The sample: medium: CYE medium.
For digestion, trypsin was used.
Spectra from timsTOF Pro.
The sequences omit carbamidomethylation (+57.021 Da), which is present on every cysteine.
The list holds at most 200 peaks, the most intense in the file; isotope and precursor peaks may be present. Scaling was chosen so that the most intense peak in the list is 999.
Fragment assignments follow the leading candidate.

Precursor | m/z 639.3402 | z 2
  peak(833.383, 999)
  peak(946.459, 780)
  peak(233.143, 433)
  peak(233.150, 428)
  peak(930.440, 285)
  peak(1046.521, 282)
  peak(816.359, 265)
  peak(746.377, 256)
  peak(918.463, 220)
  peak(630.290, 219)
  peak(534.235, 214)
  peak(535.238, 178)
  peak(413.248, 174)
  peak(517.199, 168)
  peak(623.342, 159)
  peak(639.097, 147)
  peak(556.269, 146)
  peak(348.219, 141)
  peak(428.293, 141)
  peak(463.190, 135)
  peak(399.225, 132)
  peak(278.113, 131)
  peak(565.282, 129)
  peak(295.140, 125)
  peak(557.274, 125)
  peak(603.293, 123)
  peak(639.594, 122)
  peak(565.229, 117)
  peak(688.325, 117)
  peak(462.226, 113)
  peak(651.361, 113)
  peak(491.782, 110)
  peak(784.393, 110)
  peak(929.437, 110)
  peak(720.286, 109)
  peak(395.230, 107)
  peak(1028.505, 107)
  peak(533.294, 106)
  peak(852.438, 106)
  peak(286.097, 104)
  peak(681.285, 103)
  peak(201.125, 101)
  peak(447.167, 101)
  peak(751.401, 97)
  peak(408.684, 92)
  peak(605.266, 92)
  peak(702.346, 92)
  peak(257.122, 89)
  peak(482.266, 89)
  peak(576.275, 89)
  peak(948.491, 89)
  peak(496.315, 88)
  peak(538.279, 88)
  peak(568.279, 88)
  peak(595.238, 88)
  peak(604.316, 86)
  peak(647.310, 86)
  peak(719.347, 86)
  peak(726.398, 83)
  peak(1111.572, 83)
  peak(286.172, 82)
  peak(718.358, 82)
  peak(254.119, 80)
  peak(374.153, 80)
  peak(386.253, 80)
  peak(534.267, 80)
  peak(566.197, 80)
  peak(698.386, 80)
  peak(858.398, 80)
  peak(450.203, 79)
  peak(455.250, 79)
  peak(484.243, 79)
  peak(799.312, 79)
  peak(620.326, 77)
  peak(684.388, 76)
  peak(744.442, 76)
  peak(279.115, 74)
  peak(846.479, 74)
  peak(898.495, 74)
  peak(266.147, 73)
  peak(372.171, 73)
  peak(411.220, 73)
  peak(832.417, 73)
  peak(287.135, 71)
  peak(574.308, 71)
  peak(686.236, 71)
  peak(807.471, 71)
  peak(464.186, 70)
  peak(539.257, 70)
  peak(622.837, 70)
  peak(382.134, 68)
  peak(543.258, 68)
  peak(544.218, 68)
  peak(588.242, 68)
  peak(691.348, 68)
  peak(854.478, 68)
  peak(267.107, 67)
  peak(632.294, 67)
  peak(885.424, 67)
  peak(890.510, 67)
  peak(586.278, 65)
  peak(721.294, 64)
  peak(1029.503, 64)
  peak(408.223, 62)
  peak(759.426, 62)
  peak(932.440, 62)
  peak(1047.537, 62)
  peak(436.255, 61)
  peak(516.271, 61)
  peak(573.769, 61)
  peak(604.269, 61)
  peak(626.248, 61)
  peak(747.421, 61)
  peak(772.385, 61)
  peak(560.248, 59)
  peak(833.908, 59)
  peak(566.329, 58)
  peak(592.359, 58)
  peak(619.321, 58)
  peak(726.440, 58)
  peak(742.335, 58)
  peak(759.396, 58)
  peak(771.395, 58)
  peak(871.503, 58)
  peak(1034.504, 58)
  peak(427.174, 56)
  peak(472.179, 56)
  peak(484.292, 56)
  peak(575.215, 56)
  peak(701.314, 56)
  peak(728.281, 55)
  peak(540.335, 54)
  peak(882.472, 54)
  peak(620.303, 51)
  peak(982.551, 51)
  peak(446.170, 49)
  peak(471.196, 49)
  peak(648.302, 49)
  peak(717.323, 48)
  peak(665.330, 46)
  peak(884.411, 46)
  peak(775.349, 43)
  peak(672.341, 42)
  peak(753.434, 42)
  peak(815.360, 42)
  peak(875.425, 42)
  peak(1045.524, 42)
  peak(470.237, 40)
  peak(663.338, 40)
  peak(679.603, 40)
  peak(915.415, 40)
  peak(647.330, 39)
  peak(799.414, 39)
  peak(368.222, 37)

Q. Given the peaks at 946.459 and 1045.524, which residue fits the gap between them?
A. The distance between the peaks is 99.065, which fits the residue mass of valine (V), 99.068.

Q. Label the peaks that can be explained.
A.
833.38 b8
946.46 b9
233.15 y2
816.36 b8-17
918.46 a9
630.29 b6-17
534.24 b5
517.20 b5-17
463.19 b4
399.23 internal-ADIV
278.11 b2
929.44 b9-17
1028.51 b10-17
257.12 internal-ANA
647.31 b6
718.36 b7
744.44 y7
1029.50 b10-17 M+1
619.32 a6
726.44 y7-18
701.31 b7-17
982.55 y10-18
446.17 b4-17
815.36 b8-18
1045.52 b10

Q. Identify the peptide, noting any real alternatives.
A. {"YNANALADIVTL": 0.99}

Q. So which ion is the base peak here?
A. m/z 833.383 is due to b8, that is, the first 8 residues (YNANALAD), charge 1+.